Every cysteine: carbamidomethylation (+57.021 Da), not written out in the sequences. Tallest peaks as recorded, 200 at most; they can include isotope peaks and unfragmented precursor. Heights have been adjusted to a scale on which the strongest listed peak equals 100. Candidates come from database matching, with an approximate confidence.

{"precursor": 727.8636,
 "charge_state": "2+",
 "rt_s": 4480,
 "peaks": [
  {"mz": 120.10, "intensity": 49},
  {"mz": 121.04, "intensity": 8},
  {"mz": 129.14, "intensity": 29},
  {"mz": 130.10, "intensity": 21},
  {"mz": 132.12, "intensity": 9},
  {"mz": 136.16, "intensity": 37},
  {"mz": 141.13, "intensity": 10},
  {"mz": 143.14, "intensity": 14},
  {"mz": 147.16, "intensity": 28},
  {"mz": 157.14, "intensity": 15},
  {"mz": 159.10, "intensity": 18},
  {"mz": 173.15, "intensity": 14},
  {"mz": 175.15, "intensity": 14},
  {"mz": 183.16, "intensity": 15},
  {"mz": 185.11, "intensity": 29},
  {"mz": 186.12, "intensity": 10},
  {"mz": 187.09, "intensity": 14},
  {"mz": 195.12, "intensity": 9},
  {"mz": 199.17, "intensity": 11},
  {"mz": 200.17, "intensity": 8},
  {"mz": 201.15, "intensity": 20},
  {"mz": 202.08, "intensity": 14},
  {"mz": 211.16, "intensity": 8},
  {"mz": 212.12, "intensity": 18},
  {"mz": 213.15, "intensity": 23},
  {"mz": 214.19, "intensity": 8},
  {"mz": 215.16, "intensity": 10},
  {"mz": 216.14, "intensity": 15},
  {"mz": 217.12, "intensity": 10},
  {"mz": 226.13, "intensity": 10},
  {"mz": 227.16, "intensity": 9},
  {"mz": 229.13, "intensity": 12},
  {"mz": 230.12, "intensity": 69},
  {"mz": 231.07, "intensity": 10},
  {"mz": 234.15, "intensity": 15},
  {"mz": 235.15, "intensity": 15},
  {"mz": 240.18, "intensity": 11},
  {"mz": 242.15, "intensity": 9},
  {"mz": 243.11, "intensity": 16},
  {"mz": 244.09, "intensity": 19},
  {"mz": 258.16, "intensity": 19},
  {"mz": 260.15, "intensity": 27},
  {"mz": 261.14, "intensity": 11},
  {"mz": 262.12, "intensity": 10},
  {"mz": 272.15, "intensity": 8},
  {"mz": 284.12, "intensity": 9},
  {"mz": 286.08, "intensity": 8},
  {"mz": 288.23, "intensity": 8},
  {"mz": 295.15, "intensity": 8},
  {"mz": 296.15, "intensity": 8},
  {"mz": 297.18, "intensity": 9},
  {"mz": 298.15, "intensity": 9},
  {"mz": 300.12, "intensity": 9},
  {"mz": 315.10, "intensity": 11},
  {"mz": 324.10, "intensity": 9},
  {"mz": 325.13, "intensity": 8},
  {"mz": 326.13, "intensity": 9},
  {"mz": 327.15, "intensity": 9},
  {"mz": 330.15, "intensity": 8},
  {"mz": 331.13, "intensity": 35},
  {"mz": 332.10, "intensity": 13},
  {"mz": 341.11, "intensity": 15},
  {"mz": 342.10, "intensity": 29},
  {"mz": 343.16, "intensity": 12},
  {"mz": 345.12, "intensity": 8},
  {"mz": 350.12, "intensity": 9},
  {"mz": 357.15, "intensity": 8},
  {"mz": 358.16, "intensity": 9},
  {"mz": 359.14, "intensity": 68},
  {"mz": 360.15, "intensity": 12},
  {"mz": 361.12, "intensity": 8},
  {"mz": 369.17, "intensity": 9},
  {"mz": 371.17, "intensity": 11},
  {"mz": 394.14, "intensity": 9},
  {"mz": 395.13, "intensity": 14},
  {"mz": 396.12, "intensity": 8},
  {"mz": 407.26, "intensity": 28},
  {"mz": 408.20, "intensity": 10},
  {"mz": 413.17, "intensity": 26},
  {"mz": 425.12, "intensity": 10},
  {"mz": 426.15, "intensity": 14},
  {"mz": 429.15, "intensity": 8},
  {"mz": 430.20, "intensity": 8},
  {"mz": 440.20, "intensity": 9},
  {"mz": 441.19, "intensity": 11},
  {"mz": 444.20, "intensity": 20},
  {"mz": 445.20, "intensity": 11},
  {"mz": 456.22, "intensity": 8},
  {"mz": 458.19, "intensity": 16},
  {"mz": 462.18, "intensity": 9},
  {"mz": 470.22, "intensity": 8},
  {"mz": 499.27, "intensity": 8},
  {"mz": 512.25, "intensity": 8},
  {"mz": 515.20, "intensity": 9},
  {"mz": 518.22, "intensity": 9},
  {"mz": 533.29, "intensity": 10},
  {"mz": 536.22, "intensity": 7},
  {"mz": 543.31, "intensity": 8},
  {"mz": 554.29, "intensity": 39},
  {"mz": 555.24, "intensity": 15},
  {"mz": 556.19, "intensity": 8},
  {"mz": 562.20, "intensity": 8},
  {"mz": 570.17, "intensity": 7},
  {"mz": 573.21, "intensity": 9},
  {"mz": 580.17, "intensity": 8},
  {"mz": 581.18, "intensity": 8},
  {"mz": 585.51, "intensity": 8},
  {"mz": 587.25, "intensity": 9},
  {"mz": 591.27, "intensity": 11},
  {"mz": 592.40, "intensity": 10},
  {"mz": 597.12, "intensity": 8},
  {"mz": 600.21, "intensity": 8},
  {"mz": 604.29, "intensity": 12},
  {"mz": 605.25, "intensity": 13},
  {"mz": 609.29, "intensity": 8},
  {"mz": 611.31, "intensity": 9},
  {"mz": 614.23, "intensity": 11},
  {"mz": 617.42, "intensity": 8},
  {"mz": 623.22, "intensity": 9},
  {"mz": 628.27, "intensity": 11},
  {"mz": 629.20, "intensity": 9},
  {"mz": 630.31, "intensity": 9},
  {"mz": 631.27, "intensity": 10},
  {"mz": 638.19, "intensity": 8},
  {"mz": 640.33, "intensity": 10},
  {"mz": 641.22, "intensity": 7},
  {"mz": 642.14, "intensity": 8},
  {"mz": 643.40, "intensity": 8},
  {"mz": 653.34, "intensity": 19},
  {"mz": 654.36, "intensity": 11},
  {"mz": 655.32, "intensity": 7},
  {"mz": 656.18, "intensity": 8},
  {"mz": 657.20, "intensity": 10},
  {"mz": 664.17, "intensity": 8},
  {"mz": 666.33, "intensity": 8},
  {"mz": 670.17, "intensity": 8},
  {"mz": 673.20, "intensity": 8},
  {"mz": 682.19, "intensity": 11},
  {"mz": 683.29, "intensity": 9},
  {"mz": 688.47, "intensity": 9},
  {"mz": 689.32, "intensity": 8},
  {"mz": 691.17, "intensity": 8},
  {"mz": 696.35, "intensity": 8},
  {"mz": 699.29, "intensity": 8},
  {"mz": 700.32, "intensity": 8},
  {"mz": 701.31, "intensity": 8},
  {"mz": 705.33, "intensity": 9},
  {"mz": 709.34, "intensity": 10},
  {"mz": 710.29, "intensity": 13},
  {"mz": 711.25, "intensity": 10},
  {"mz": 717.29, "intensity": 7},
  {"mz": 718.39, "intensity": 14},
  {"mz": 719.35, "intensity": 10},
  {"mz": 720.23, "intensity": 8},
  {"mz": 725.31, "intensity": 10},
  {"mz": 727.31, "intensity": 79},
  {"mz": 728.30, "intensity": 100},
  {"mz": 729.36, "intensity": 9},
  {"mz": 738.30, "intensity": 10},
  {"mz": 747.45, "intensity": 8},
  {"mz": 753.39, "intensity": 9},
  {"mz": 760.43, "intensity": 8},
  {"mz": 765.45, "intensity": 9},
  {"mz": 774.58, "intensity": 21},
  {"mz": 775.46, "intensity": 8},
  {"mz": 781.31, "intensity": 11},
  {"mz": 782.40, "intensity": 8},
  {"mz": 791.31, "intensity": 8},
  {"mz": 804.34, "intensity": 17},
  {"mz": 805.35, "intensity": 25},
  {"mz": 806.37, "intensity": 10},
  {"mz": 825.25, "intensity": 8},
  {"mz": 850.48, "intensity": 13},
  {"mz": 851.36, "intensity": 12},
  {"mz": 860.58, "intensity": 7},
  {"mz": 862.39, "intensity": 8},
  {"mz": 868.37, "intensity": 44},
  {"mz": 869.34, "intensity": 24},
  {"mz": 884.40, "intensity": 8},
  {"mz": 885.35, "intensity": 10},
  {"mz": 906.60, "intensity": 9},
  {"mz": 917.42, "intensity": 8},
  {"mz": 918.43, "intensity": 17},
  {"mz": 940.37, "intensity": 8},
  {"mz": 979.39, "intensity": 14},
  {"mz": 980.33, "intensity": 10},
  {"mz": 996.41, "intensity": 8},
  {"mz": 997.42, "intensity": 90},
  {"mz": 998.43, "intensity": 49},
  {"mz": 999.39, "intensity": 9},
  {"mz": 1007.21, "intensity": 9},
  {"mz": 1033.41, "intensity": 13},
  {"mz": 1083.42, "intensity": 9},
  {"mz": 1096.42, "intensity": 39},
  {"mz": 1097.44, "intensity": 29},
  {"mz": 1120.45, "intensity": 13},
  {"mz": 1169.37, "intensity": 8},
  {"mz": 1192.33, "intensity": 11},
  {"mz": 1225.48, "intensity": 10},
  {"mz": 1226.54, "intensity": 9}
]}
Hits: {"DNEVESQVFFLK": 0.99}
Mods: none
Molecular formula: C66H99N15O22
Precursor mass error: +2.6 ppm
Matched intensity: 30%
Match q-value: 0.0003
From protein: 14-3-3 domain-containing protein (A0A913XGI1)
Protein positions: 113-124
Measured neutral mass: 1453.713 Da
Ion assignments: y8 = 997.42; b2 = 230.12; b3 = 359.14; y8 M+1 = 998.43; imm. F = 120.10; y7 = 868.37; y4 = 554.29; y9 = 1096.42; a3 = 331.13; y9 M+1 = 1097.44; y1-H2O = 129.14; b3-NH3 = 342.10; y3 = 407.26; y1 = 147.16; y2 = 260.15; y7 M+1 = 869.34; y5 = 653.34; b2-H2O = 212.12; b4 = 458.19; y4 M+1 = 555.24; b3-H2O = 341.11; b3 M+1 = 360.15; b4-NH3 = 441.19; y6 = 781.31; y10 = 1225.48; y3 M+1 = 408.20; b5 = 587.25; y10 M+1 = 1226.54; b4-H2O = 440.20; a4 = 430.20; b5-NH3 = 570.17

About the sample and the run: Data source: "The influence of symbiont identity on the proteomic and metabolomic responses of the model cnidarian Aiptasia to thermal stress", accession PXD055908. The sample comes from Exaiptasia diaphana. The study asks how the identity of the dinoflagellate symbiont (native Breviolum minutum versus non-native Symbiodinium microadriaticum or Durusdinium trenchii) shapes the host proteome and metabolome response of the anemone Aiptasia to heat stress. Inoculated anemones were kept at control temperature or ramped to 32 °C, with 5 replicate jars per symbiont and temperature, and the host fraction was analysed. Sample details: material: host tissue fraction (symbionts removed). Protease for the digest: trypsin. Instrument used: Orbitrap Fusion Lumos. Fragmentation used: HCD. The fragment scans are low resolution (about ±0.5 m/z).